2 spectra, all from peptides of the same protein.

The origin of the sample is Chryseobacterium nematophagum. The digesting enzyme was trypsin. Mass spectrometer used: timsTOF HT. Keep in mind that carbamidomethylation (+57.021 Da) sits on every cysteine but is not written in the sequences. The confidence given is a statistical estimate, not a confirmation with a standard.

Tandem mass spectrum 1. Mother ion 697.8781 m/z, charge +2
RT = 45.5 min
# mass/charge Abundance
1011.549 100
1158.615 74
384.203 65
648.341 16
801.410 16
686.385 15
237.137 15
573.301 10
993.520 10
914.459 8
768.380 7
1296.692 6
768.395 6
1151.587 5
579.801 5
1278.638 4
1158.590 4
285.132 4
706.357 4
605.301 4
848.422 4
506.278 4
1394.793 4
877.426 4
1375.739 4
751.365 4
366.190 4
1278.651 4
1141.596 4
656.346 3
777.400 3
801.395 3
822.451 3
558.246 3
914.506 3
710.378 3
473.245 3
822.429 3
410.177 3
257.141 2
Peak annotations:
- 573.301: y5
- 686.385: y6
- 801.410: y7
- 1011.549: y9
- 506.278: y9^2+
- 1158.615: y10
- 648.341: y11^2+
- 237.137: b2
- 384.203: b3
- 822.451: b7
- 1151.587: b10
- 1141.596: y10-NH3
- 1278.651: y11-NH3
- 366.190: b3-H2O
Putative peptide: VHFPIDISNQPK, very high

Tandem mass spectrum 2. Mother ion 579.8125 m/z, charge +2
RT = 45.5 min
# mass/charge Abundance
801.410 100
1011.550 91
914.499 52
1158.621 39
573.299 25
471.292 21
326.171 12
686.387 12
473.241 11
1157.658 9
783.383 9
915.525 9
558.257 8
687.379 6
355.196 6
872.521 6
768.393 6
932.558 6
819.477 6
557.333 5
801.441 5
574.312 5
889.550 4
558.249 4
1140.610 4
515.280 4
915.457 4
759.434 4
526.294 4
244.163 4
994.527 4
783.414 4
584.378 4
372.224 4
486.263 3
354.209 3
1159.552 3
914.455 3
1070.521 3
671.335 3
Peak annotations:
- 244.163: y2
- 372.224: y3
- 486.263: y4
- 573.299: y5
- 686.387: y6
- 801.410: y7
- 914.499: y8
- 1011.550: y9
- 473.241: b4
- 915.457: b8
- 355.196: y3-NH3
- 994.527: y9-NH3
- 1158.621: parent
- 326.171: PID internal
Putative peptide: FPIDISNQPK, very high

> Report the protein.
T9SS C-terminal target domain-containing protein (D1632_04245, A0A3M7LGH3).

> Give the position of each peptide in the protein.
VHFPIDISNQPK (200-211), FPIDISNQPK (202-211).

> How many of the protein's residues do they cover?
2% of the protein: 12 of 556 residues.